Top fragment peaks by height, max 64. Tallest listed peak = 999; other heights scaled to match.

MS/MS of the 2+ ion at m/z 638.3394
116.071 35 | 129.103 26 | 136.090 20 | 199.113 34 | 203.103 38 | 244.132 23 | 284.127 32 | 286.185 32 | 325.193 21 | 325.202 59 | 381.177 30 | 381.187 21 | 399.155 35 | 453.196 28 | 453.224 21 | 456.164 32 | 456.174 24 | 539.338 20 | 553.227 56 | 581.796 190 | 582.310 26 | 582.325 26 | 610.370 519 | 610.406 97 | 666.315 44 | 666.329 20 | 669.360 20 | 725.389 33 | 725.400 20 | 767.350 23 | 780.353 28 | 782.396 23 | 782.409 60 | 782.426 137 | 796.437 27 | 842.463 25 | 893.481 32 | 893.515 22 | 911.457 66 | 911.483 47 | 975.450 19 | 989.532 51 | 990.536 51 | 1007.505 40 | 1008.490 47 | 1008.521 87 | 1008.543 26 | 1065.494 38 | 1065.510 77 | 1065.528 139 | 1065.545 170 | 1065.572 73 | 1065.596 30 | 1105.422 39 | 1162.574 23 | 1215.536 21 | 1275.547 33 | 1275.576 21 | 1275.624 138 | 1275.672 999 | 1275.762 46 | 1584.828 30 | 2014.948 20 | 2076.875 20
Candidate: IPGPEGDPARPVA (very strong, 99%)
Modifications: none | Molecular formula: C56H90N16O18 | Calculated mass: 1274.6619 Da | Precursor error: +1.8 ppm | Explained intensity: 52% | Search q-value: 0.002 | Species: Homo sapiens
Marked peaks:
  381.177 internal PGPE
  553.227 internal PGPEGD
  581.796 y12^2+
  610.370 y6
  666.315 b7
  725.389 y7
  782.409 y8
  911.457 y9
  1008.521 y10
  1065.528 y11
  1162.574 y12
  1275.672 prec

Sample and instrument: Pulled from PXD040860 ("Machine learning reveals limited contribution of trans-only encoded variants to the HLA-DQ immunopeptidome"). Biological source: Homo sapiens. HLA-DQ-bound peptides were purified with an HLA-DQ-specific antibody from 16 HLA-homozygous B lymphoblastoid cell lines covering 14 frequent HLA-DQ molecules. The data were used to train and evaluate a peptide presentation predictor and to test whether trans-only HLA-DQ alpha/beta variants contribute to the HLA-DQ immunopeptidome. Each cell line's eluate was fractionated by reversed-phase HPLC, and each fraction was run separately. No digest: the peptides were measured without adding a protease. The experiment used TripleTOF 5600 as its mass spectrometer.